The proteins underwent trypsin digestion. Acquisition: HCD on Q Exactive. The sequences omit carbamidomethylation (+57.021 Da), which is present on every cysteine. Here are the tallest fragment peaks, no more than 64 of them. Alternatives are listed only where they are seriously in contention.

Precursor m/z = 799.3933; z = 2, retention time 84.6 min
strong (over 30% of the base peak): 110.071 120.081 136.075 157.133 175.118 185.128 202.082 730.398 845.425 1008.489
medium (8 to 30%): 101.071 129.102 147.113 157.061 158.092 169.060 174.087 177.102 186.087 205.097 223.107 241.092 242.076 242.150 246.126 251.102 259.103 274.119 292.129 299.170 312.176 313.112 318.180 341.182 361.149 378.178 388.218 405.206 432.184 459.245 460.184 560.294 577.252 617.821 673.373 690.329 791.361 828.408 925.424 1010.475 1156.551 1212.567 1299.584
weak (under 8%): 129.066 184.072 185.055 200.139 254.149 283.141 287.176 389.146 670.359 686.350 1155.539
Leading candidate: LANSGFYN[+0.9840]GLTFHR (99%)
Mods: deamidation on N8
Matched intensity: 71%
Cleavages seen: 12 of 13
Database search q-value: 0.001
Peak labels:
110.071 → H immonium
120.081 → F immonium
136.075 → Y immonium
157.133 → a2
158.092 → y1-NH3
174.087 → NS-CO internal
175.118 → y1
177.102 → GF-CO internal
184.072 → NS-H2O internal
185.128 → b2
186.087 → AN internal
202.082 → NS internal
205.097 → GF internal
241.092 → NSG-H2O internal
259.103 → NSG internal
274.119 → SGF-H2O internal
292.129 → SGF internal
299.170 → b3
312.176 → y2
459.245 → y3
560.294 → y4
673.373 → y5
730.398 → y6
828.408 → y7-NH3
845.425 → y7
1008.489 → y8
1155.539 → y9
1212.567 → y10